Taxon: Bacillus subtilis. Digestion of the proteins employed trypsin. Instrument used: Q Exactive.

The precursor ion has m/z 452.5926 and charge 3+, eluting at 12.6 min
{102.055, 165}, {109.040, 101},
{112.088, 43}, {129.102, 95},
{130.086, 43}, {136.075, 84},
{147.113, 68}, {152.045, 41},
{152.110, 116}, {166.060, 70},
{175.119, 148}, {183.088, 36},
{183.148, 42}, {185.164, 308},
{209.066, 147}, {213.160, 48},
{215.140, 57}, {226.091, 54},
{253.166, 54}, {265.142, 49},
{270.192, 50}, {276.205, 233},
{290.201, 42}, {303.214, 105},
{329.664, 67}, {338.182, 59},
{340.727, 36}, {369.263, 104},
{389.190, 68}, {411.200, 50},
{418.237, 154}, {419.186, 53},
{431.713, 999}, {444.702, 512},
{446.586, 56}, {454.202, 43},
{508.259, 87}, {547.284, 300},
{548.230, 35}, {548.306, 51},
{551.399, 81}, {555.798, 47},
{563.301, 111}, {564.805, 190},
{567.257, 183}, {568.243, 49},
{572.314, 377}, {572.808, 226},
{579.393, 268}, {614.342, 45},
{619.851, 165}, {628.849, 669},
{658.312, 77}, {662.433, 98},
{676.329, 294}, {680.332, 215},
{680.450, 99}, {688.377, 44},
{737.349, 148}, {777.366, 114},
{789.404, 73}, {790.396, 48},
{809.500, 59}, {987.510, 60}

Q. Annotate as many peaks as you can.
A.
y1 +K	147.11
y2 +R	303.21
y2(2+)	152.11
y3 +D	418.24
y4 +E	547.28
y5 +E	676.33
y6 +T	777.37
y6(2+)	389.19
y8 +PL	987.51
y9(2+) +R	572.31
y10(2+) +I	628.85
b2 +VI	213.16
b3 +R	369.26
b5 +PL	579.39
b5(2+)	290.20
b6 +T	680.45
b6(2+)	340.73
b7 +E	809.50
y1-H2O	129.10
y1-NH3	130.09
y4-H2O(2+)	265.14
y5-H2O	658.31
y5-H2O(2+)	329.66
y9-H2O(2+)	563.30
y10-H2O(2+)	619.85
b6-H2O	662.43
a2	185.16
a5	551.40
parent-H2O(3+)	446.59
int. LT	215.14
int. IR	270.19
E immonium	102.06
R-NH3 immonium	112.09

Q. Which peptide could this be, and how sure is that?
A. VIRPLTEEDRK
Est. probability: 99%

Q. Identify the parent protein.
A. Uncharacterized transferase YtoA (ytoA, O34696), residues 139 to 149.